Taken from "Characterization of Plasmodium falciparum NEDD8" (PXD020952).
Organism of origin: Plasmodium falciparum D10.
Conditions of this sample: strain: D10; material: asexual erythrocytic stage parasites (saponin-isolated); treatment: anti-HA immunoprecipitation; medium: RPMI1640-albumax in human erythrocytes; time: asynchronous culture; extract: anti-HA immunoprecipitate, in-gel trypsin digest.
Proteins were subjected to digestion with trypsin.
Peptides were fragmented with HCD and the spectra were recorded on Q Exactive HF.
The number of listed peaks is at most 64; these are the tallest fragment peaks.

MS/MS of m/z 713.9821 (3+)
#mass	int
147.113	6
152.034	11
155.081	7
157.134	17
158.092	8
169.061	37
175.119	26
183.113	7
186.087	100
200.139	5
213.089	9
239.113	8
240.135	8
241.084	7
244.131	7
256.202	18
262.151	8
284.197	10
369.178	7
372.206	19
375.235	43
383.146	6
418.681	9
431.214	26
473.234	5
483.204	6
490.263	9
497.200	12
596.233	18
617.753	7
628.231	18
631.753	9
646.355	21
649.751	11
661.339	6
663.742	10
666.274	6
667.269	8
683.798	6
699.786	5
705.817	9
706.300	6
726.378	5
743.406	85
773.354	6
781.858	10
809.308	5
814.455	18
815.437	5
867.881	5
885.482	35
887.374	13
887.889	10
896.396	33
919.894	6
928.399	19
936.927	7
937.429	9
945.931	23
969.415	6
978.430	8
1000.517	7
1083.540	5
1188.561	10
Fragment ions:
y1 175.119
y2 262.151
y3 375.235
y4 490.263
y6 646.355
y7 743.406
y7^2 372.206
y9 885.482
y18^2 928.399
b2 186.087
y4-NH3 473.234
y7-NH3 726.378
y11-CH4SO 1083.540
y18-CH4SO^2 896.396
y18-NH3^2 919.894
y19-NH3^2 969.415
b2-NH3 169.061
a2 158.092
int(PG) 155.081
int(AAP) 240.135
int(PGVD) 369.178
Candidate: GQVGGDVNVEM[Oxidation]DAAPGVDLSR with a potassium ion in place of a proton (+37.956 Da); the site is not settled, probability 90%
Source protein: Keratin, type I cytoskeletal 14 (KRT14, P02533)